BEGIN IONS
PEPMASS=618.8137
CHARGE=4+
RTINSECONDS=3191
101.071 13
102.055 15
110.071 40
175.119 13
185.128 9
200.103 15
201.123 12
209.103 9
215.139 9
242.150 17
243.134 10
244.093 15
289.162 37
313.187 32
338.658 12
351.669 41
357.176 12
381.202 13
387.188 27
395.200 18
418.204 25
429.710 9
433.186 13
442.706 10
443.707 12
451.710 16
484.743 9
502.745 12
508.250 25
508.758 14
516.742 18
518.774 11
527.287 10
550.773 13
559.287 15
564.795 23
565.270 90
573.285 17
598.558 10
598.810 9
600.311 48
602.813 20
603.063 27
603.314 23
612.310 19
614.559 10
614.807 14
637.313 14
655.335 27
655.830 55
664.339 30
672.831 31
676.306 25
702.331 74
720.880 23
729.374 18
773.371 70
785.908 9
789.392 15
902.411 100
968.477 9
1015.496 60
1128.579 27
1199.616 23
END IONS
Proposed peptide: RM[+15.9949]EKDLNELQALIEAHFENR
How sure: 99%
Chemical formula: C105H170N32O35S
Backbone bonds with an ion: 15 of 19
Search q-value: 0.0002
Residues the ladder does not order: R1-E3, K4-D5, N7-E8
Annotation: 101.071: imm Q, 102.055: imm E, 110.071: imm H, 175.119: y1, 185.128: AL internal, 200.103: QA internal, 209.103: AH internal, 215.139: EL-CO internal, 242.150: LQ internal, 243.134: EL internal, 244.093: NE internal, 289.162: y2, 313.187: LQA internal, 338.658: b5^2+, 351.669: y5^2+, 357.176: LNE internal, 387.188: y6^2+, 395.200: b6^2+, 418.204: y3, 433.186: b3, 442.706: y7-H2O^2+, 443.707: b7-NH3^2+, 451.710: y7^2+, 508.250: y8^2+, 516.742: b8^2+, 564.795: y9^2+, 565.270: y4, 573.285: b9^2+, 600.311: y10^2+, 602.813: prec-CH4SO^4+, 603.063: prec-CH4SO^4+ isotope, 603.314: prec-CH4SO^4+ 2nd isotope, 612.310: b5-CH4SO, 614.559: prec-NH3^4+, 614.807: prec-NH3^4+ isotope, 637.313: b10^2+, 655.335: y11-H2O^2+, 655.830: y11-NH3^2+, 664.339: y11^2+, 672.831: b11^2+, 676.306: b5, 702.331: y5, 720.880: y12^2+, 729.374: b12^2+, 773.371: y6, 785.908: b13^2+, 789.392: b6, 902.411: y7, 968.477: b8-CH4SO, 1015.496: y8, 1128.579: y9, 1199.616: y10

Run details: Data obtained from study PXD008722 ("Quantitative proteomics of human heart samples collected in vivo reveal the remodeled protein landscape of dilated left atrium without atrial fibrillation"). The sample was sourced from Homo sapiens. The peptides come from proteins digested with trypsin. Spectra were recorded on Q Exactive using HCD fragmentation.